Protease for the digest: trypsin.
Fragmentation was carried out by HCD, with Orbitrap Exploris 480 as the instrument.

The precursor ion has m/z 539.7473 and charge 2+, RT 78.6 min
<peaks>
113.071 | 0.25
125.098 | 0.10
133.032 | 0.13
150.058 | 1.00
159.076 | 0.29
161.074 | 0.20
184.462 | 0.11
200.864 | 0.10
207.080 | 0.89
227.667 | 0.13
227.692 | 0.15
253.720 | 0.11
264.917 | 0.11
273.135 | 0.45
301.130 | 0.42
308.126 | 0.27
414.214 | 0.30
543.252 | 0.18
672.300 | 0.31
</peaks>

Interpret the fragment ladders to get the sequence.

From precursor m/z 539.7473 and charge 2+, the neutral mass comes to 1077.480 Da.

y ions in order from the C-terminus, measured from water plus a proton (19.018):
y1 150.058: +131.040 = M
y2 207.080: +57.022 = G
y3 308.126: +101.046 = T
Step from the final y ion to the whole peptide (MH+): 770.36 = residues left unassigned

b ladder, starting at 1.007 for a proton, read from the N-terminus:
b2 301.130: +300.123 = perhaps H + Y, or N + W (order unknown)
b3 414.214: +113.084 = L/I
b4 543.252: +129.038 = E
b5 672.300: +129.048 = E

Joining the ladders at b 672.300 and y 308.126: 99.07 = V

Together the steps give <gap 300.123>LEEVTGM, with each open stretch written as its mass. L stands for leucine or isoleucine, which have the same mass.

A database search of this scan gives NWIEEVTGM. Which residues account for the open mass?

NW accounts for the 300.123 gap (calc. 300.122).
The whole peptide comes to 1077.480 Da, against 1077.480 measured.

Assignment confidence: 99%
Assignments:
m/z 150.058: y1 +M
m/z 207.080: y2 +G
m/z 308.126: y3 +T
m/z 301.130: b2 +NW
m/z 414.214: b3 +I
m/z 543.252: b4 +E
m/z 672.300: b5 +E
m/z 273.135: a2
m/z 159.076: internal-TG